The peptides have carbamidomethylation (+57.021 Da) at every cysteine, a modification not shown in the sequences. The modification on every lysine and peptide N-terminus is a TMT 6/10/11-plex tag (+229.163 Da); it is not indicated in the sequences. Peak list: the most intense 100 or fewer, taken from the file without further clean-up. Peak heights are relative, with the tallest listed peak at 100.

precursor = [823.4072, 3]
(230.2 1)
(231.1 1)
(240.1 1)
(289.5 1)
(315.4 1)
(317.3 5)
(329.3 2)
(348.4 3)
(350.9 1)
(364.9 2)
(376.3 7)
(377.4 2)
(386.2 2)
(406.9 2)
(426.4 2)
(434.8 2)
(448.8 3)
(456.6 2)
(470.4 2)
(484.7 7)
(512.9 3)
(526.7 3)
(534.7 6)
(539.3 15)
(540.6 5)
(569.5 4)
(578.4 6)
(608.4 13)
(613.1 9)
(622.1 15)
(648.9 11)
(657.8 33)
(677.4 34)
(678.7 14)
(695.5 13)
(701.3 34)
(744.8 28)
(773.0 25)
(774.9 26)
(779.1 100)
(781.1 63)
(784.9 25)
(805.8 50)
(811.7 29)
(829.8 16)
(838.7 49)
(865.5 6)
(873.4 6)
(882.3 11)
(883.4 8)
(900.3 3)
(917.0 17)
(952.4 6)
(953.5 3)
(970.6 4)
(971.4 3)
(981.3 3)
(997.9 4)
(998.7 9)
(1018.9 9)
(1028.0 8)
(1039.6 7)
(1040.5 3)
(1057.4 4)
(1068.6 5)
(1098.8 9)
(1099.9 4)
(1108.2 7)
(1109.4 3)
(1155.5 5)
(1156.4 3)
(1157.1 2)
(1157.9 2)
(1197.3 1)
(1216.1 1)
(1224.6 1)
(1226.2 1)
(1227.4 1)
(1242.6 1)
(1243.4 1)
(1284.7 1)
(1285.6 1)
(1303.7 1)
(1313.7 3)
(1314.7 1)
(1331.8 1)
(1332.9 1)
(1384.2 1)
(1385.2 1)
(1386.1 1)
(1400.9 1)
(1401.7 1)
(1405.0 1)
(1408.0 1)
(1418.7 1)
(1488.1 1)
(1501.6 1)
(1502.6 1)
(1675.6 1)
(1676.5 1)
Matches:
- RSPSAPAATSSASSSTSS(+79.97)YK | fair
- RSPSAPAATSSASSSTS(+79.97)SYK | speculative
- RSPSAPAATSSASSS(+79.97)TSSYK | speculative
The fragments leave the site open.
From protein: Leucine-rich repeat-containing protein 41 (LRRC41, Q15345)
Protein positions: 356-375
Protein's organism: Homo sapiens
Observed mass: 2467.200 Da
Marked peaks, taking the likeliest candidate: y1 +K (376.3), y2 +Y (539.3), y6 (981.3), y18^2 (998.7), b5^2 (364.9), b7^2 +PA (448.8), b11^2 (622.1), b14^2 +ASS (744.8), b16^2 +ST (838.7), b17^2 +S (882.3), y4-98 (695.5), y4-98^2 (348.4), y7-98 (970.6), y8-98 (1057.4), b11-18^2 (613.1), b15-18^2 (779.1), b19-98^2 (997.9), y3-98 or y10-98^2 (608.4), b16-18^2 or b16-17^2 (829.8), y1 iso1 (377.4), y7-98 iso1 (971.4)

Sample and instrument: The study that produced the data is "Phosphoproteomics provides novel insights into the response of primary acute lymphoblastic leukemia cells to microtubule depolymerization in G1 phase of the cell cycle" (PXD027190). Species: Homo sapiens. Sample conditions: strain: ALL-5 primary acute lymphoblastic leukemia cells; material: cells (G1 phase, elutriated); health: acute lymphoblastic leukemia; medium: Iscove's Modified Dulbecco's Medium with supplements; extract: phosphopeptide enriched (TiO2 and Fe-NTA). Proteolytic enzyme: trypsin. Instrument of acquisition: Orbitrap Fusion Lumos. The fragment scans are low resolution (about ±0.5 m/z).